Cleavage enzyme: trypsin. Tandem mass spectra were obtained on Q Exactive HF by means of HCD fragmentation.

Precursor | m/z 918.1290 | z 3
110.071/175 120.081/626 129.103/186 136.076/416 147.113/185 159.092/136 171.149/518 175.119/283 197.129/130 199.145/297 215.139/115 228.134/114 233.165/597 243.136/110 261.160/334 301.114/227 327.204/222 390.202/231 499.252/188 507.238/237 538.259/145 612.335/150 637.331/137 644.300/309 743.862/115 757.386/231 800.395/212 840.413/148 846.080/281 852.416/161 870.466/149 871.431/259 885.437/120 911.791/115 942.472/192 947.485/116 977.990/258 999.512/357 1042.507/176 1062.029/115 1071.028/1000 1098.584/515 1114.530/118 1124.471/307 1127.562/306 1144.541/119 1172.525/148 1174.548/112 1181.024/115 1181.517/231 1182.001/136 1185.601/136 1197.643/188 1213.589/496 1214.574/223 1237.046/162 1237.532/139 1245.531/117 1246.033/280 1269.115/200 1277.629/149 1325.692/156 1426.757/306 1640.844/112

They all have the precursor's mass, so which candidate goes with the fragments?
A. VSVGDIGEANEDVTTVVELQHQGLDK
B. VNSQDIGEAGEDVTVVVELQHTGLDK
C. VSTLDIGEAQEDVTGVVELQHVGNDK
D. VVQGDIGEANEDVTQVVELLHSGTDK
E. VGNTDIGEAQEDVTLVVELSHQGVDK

D - VVQGDIGEANEDVTQVVELLHSGTDK.

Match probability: 99%
Annotated peaks:
ion	m/z
H immonium	110.071
y1-H2O	129.103
y1	147.113
a2	171.149
b2	199.145
EL-CO internal	215.139
VQ internal	228.134
EL internal	243.136
QGD internal	301.114
b3	327.204
b5	499.252
y5	507.238
b6	612.335
y6	644.300
y7	757.386
b9-NH3	852.416
y8	870.466
y16++	885.437
y17++	942.472
y18++	977.990
y9	999.512
y19++	1042.507
y20-H2O++	1062.029
y20++	1071.028
y10	1098.584
y21++	1127.562
y11	1197.643
y23++	1213.589
y24-NH3++	1269.115
y24++	1277.629
y12	1325.692
y13	1426.757
y15	1640.844